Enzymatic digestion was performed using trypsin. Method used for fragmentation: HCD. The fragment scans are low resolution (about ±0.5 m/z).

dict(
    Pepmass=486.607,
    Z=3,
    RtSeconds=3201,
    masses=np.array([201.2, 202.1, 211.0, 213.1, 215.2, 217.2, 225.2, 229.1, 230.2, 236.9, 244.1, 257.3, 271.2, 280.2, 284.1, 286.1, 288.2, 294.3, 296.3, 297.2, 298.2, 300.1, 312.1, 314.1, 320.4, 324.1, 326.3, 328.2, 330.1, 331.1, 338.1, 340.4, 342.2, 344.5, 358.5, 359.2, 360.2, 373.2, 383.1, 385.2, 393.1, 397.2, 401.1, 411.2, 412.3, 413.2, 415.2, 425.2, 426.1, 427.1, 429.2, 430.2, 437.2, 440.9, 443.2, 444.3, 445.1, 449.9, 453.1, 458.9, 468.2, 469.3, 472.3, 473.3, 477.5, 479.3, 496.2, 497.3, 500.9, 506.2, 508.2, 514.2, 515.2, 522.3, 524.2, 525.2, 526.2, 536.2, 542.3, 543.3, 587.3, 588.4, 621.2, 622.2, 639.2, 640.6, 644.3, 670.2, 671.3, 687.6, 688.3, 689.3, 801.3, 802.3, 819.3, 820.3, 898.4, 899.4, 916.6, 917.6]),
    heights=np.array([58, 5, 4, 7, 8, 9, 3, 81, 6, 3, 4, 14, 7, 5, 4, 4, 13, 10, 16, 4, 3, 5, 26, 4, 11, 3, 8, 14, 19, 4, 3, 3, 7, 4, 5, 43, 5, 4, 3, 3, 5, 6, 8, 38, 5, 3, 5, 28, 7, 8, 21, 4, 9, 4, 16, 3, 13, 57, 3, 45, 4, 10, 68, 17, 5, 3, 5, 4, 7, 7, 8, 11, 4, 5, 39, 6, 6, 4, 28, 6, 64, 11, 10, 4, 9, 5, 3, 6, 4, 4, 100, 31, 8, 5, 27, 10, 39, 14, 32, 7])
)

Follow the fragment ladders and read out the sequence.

The precursor, m/z 486.607 with charge state 3+, has neutral mass 1456.799 Da.

The y-ion series, read from the C-terminus, with a start of 19.018 (water plus a proton):
y2 288.2: +269.2 = a gap that fits L/I + R (order open)
y3 359.2: +71.0 = A
y4 472.3: +113.1 = L/I
y5 587.3: +115.0 = D
y6 688.3: +101.0 = T
y7 819.3: +131.0 = M
y8 916.6: +97.3 = P
Remainder from the last y ion to MH+: 541.2 = a gap, left open

b ladder, starting at 1.007 for a proton, read from the N-terminus:
b2 229.1: +228.1 = a gap that fits D + L/I, or E + V, or M + P, or N + N (order open)
b3 328.2: +99.1 = V
b4 429.2: +101.0 = T
b5 542.3: +113.1 = L/I
b6 639.2: +96.9 = P

Together the steps give <gap 228.1>VTLPMTDLA<gap 269.2>, with each open stretch written as its mass. Read L as L or I.

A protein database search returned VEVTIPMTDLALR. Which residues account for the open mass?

VE weighs 228.111, for the gap of 228.1.
LR weighs 269.185, for the gap of 269.2.
Whole peptide: calculated 1456.796 Da, measured 1456.799.

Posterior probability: 0.99
Explained peaks:
a2	201.2
b2	229.1
y2	288.2
y5^2	294.3
a3	300.1
b6^2	320.4
b3	328.2
y3	359.2
y3 isotope	360.2
y7-H2O^2 or a4	401.1
b4-H2O	411.2
b4-H2O isotope	412.3
b4	429.2
b4 isotope	430.2
y8^2	458.9
y4	472.3
y4 isotope	473.3
b5	542.3
b5 isotope	543.3
y5	587.3
y5 isotope	588.4
b6	639.2
y6	688.3
y6 isotope	689.3
y7	819.3
y7 isotope	820.3
y8	916.6
y8 isotope	917.6